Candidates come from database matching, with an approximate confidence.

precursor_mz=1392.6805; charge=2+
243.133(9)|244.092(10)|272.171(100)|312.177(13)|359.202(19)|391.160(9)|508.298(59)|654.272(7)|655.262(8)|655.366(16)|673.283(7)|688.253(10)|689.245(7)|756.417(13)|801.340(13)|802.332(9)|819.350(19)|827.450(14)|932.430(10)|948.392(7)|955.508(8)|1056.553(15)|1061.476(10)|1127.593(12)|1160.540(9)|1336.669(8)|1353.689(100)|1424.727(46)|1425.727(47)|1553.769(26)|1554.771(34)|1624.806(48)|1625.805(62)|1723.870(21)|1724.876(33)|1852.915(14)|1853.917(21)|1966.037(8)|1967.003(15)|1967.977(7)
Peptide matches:
1) LEGEDQFLEVAEAPEATQATFPVHR (near certain)
Monoisotopic mass: 2783.3402 Da
Intensity explained: 78%
Bonds covered: 16 of 24
Precursor neutral mass: 2783.346 Da
Residues the ladder does not order: L1-E2, G3-F7, P14-E15, P22-V23, H24-R25
Matched peaks: {"312.177": "y2", "508.298": "y4", "655.366": "y5", "756.417": "y6", "827.450": "y7", "955.508": "y8", "1056.553": "y9", "1127.593": "y10", "1353.689": "y12", "1424.727": "y13", "1553.769": "y14", "1624.806": "y15", "1723.870": "y16", "1852.915": "y17", "243.133": "b2", "819.350": "b7", "932.430": "b8", "1061.476": "b9", "1160.540": "b10", "1336.669": "y12-NH3", "654.272": "b6-H2O", "801.340": "b7-H2O", "244.092": "int. DQ", "391.160": "int. DQF", "1425.727": "y13 M+1", "1554.771": "y14 M+1", "1625.805": "y15 M+1", "1724.876": "y16 M+1", "1853.917": "y17 M+1"}

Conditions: Protein cleavage by trypsin.